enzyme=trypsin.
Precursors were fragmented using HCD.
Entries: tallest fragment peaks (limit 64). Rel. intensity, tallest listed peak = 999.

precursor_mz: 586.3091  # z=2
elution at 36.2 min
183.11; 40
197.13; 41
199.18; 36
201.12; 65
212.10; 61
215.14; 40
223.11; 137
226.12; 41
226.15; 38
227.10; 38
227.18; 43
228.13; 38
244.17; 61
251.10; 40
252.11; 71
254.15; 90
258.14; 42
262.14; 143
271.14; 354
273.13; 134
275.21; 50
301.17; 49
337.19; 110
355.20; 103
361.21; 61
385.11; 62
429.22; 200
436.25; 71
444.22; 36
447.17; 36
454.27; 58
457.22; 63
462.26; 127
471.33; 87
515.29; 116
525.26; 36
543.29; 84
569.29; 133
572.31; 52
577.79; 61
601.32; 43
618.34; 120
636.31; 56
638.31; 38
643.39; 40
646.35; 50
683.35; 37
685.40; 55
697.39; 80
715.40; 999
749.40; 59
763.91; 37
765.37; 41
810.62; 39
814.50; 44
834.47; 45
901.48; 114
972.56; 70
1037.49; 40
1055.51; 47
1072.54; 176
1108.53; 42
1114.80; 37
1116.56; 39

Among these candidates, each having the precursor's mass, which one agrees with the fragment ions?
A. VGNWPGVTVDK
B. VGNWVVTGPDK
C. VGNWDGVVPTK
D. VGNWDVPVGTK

A = VGNWPGVTVDK.

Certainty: very high
Peak annotations: 183.11 (int VT-H2O) | 201.12 (int VT) | 254.15 (int PGV) | 258.14 (int GVT) | 262.14 (y2) | 271.14 (b3) | 355.20 (int PGVT) | 361.21 (y3) | 429.22 (a4) | 454.27 (int PGVTV) | 457.22 (b4) | 462.26 (y4) | 569.29 (int PGVTVD) | 577.79 (parent-NH3^2+) | 601.32 (y6-NH3) | 618.34 (y6) | 697.39 (y7-H2O) | 715.40 (y7) | 901.48 (y8) | 1055.51 (y10-NH3) | 1072.54 (y10)